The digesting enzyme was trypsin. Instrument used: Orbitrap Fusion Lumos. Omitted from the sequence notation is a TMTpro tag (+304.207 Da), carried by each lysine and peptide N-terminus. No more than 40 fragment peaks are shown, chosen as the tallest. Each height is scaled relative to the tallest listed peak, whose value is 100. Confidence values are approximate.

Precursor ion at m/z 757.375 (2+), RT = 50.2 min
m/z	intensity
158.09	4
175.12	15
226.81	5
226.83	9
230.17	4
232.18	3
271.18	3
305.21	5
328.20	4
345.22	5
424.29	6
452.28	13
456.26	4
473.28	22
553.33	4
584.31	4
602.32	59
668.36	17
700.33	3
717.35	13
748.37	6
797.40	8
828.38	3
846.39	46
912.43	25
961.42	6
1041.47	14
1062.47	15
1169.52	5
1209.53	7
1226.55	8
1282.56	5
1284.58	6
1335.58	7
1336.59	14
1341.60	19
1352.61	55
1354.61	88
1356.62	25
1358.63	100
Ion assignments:
175.12 → y1
345.22 → y3
473.28 → y4
602.32 → y5
717.35 → y6
846.39 → y7
961.42 → y8
1062.47 → y9
452.28 → b1
553.33 → b2
668.36 → b3
797.40 → b4
912.43 → b5
1041.47 → b6
1169.52 → b7
1226.55 → b8
158.09 → y1-17
271.18 → y2-17
328.20 → y3-17
456.26 → y4-17
584.31 → y5-18
700.33 → y6-17
828.38 → y7-18
424.29 → a1
748.37 → precursor-18^2
305.21 → intact tag
Rank 1: FTDEDEQGLR
How sure: almost certain
Mods: only the fixed ones
Calculated monoisotopic mass: 1512.7381 Da
Intensity explained: 48%
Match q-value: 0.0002
Precursor neutral mass: 1512.735 Da
Order not shown by the fragments: none